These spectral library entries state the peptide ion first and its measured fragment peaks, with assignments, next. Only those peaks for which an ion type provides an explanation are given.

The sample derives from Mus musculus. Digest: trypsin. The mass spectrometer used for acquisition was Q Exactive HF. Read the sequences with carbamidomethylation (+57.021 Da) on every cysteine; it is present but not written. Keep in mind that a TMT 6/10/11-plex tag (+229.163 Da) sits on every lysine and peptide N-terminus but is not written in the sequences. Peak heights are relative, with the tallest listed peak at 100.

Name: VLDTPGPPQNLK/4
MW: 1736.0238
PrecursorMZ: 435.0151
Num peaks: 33
101.072 9 imm. Q
155.082 31 int. PG
167.118 3 int. PP-CO
195.113 8 int. PP
226.119 10 int. PQ
230.171 64 tag ion
252.135 11 int. PGP
301.244 20 a1
323.172 8 int. PPQ
329.239 49 b1
340.162 5 int. PQN
349.188 5 int. PGPP
376.276 100 y1
406.248 4 y5-NH3²⁺
414.329 4 a2
414.761 5 y5²⁺
437.215 5 int. PPQN
442.323 31 b2
463.287 10 y6²⁺
477.246 5 int. PGPPQ
489.361 22 y2
557.351 100 b3
586.378 10 y3-NH3
603.404 21 y3
630.404 6 a4
640.388 8 b4-H2O
658.399 19 b4
714.435 7 y4-NH3
731.465 5 y4
794.463 10 b6-H2O
811.490 5 y5-NH3
812.474 19 b6
828.516 12 y5
Estimated probability: 99%

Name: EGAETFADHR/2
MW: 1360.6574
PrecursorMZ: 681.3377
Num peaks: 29
102.056 3 imm. E
110.072 27 imm. H
112.087 4 imm. R-NH3
120.081 4 imm. F
157.109 5 y1-H2O
158.093 6 y1-NH3
175.119 52 y1
230.170 29 tag ion
253.093 4 int. DH
294.167 12 y2-H2O
295.152 9 y2-NH3
312.178 100 y2
331.218 7 a1
359.213 14 b1
416.234 7 b2
459.277 7 a3
487.272 11 b3
588.318 6 a4
616.315 17 b4
689.368 4 a5
699.351 5 b5-H2O
717.362 12 b5
746.358 4 y6
836.438 6 a6
864.432 6 b6
935.466 5 b7
1003.457 4 y9
1032.476 3 b8-H2O
1050.496 22 b8
Estimated probability: 99%

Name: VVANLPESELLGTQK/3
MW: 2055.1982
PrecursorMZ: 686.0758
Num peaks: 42
101.071 2 imm. Q
102.055 4 imm. E
183.149 2 int. LP-CO
189.087 2 int. ES-CO
199.072 5 int. ES-H2O
199.108 12 int. PE-CO
211.144 2 int. LP
217.082 8 int. ES
227.103 30 int. PE
230.170 34 tag ion
296.124 32 int. PES-H2O
301.244 5 a1
314.135 10 int. PES
322.700 4 y4-H2O²⁺
329.238 15 b1
330.166 2 int. SEL
340.187 2 int. LPE
376.276 34 y1
400.312 2 a2
428.307 15 b2
443.178 7 int. PESE
487.307 7 y2-NH3
499.345 21 b3
504.335 18 y2
585.394 6 a4
605.383 14 y3
613.388 96 b4
644.394 12 y4-H2O
662.404 50 y4
698.477 19 a5
709.444 3 b5-NH3
726.472 100 b5
757.480 4 y5-H2O
775.488 15 y5
888.571 3 y6
924.574 2 a7
952.568 7 b7
1021.590 3 b8-H2O
1039.603 3 b8
1140.647 2 a9
1150.631 2 b9-H2O
1168.641 7 b9
Estimated probability: 99%

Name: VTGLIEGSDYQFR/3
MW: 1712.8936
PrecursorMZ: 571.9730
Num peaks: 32
101.071 5 imm. Q
102.055 27 imm. E
112.087 3 imm. R-NH3
120.081 9 imm. F
136.076 35 imm. Y
158.092 9 y1-NH3
175.119 22 y1
215.139 4 int. IE-CO
230.170 33 tag ion
242.077 5 int. GSD-H2O
243.134 3 int. IE
260.088 3 int. GSD
292.129 8 int. YQ
301.244 11 a1
305.161 8 y2-NH3
322.187 13 y2
329.238 20 b1
430.286 16 b2
433.219 6 y3-NH3
450.246 12 y3
459.312 7 a3
469.297 6 b3-H2O
487.308 98 b3
600.392 100 b4
613.310 43 y4
685.482 4 a5
713.477 15 b5
728.336 9 y5
815.369 6 y6
872.390 23 y7
983.422 7 y8-H2O
1001.433 12 y8
Estimated probability: 99%

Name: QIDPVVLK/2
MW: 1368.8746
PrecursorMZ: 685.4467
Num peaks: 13
101.072 5 imm. Q
230.170 100 tag ion
296.197 4 int. PVV
330.234 11 a1
358.229 24 b1
376.276 43 y1
443.321 5 a2
471.314 8 b2
489.360 15 y2
586.340 34 b3
588.429 10 y3
782.463 6 b5
784.550 21 y5
Estimated probability: 99%

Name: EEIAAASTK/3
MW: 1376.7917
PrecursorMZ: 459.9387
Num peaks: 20
102.056 4 imm. E
115.087 10 int. AA-CO
143.082 11 int. AA
230.170 62 tag ion
331.218 7 a1
359.213 22 b1
376.276 66 y1
477.324 32 y2
488.256 100 b2
546.347 4 y3-H2O
564.357 36 y3
573.346 19 a3
601.340 82 b3
617.383 3 y4-H2O
635.394 11 y4
644.383 11 a4
672.378 86 b4
706.433 5 y5
715.419 3 a5
743.415 27 b5
Estimated probability: 99%